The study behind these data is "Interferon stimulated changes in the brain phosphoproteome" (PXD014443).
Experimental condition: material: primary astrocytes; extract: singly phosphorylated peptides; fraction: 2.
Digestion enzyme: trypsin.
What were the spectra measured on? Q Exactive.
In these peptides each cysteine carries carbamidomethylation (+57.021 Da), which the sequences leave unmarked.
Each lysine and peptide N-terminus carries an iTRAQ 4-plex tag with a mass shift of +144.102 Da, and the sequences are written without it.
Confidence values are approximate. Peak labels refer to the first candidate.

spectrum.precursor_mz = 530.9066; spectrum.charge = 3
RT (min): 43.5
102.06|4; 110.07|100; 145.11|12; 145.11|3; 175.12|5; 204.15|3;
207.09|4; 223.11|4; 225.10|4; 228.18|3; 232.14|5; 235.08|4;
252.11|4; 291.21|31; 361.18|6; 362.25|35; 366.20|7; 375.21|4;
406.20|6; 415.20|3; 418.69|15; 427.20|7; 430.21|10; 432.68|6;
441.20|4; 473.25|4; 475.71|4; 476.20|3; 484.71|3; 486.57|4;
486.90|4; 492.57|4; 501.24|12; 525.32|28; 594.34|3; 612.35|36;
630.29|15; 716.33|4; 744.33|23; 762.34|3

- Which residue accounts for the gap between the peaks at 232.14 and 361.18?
  Observed difference: 129.04. Matching residue: glutamate (E). Residue mass: 129.04.

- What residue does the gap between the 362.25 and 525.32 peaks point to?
  The distance between the peaks is 163.07, which fits the residue mass of tyrosine (Y), 163.06.

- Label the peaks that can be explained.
  110.07 is H immonium | 612.35 is y4 | 362.25 is y2 | 291.21 is y1 | 525.32 is y3 | 744.33 is b6-H3PO4 | 630.29 is b5-H3PO4 | 145.11 is whole tag | 501.24 is b4-H3PO4 | 430.21 is b3-H3PO4 | 366.20 is y5-H2O 2+ | 361.18 is b2 | 232.14 is b1 | 225.10 is internal HS | 375.21 is y5 2+ | 441.20 is b7-H3PO4 2+ | 252.11 is internal NH | 207.09 is internal HS-H2O | 102.06 is E immonium | 484.71 is b8-H3PO4 2+ | 594.34 is y4-H2O | 204.15 is a1

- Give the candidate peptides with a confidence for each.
  SES(+79.97)AENHSYAK
Confidence: firm

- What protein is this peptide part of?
  Erbin (Erbin, Q80TH2), residues 1011 to 1021.